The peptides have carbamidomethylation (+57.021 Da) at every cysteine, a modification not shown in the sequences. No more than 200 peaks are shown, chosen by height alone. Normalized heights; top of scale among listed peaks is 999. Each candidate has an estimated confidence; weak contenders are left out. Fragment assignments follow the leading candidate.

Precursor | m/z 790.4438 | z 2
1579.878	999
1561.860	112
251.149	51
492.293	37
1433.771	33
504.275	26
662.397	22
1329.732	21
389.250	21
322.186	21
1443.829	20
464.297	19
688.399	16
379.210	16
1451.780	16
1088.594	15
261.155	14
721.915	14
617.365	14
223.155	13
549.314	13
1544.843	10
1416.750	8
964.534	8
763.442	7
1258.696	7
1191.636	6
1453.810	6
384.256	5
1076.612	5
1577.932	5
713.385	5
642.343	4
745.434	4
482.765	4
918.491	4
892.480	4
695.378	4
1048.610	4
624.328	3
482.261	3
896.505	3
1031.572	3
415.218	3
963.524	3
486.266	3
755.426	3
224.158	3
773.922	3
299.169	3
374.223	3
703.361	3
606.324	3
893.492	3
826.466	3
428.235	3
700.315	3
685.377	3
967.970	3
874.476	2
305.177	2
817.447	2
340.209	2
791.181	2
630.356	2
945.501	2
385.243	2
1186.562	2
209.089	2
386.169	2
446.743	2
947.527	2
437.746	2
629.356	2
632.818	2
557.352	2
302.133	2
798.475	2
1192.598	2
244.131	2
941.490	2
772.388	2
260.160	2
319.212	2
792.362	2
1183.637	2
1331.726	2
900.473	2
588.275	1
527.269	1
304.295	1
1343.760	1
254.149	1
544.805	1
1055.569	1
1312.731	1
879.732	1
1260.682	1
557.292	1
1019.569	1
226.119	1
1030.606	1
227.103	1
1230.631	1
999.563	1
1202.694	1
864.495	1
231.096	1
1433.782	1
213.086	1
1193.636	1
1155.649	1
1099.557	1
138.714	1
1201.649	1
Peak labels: 261.16: y2 +NK | 389.25: y3 +K | 504.28: y4 +D | 617.37: y5 +I | 688.40: y6 +A | 817.45: y7 +E | 918.49: y8 +T | 1031.57: y9 +L | 1088.59: y10 +G | 544.81: y10²⁺ | 1258.70: y12 +GL | 1329.73: y13 +A | 721.92: y14²⁺ +L | 251.15: b2 +HL | 322.19: b3 +A | 379.21: b4 +G | 492.29: b5 +L | 549.31: b6 +G | 662.40: b7 +L | 763.44: b8 +T | 892.48: b9 +E | 446.74: b9²⁺ | 963.52: b10 +A | 482.26: b10²⁺ | 1076.61: b11 +I | 1191.64: b12 +D | 1433.77: b14 +KN | 244.13: y2-NH3 | 486.27: y4-H2O | 900.47: y8-H2O | 745.43: b8-H2O | 874.48: b9-H2O | 437.75: b9-H2O²⁺ | 1416.75: b14-NH3 | 223.16: a2 | 464.30: a5 | 864.50: a9 | 1048.61: a11 | 1579.88: parent | 299.17: internal AGLG | 302.13: internal TEA | 385.24: internal LGLT | 415.22: internal LTEA | 224.16: a2 13C | 482.77: b10²⁺ 13C
Possible sequences:
- HLAGLGLTEAIDKNK, confident
PTMs: none
Molecular formula: C69H118N20O22
Error: +0.1 ppm
Share of listed intensity explained: 83%
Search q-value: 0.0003
Source protein: Serpin H1 (SERPINH1, P50454)
Taxon: Homo sapiens
Observed mass: 1578.873 Da
Order not fixed by the main ion series: none

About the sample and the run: The sample is from Homo sapiens. Experimental condition: strain: Caco-2; material: cells. The protein sample was treated with trypsin for digestion. Recorded on Q Exactive. Charge deconvolution was applied to those fragments whose charge was readable.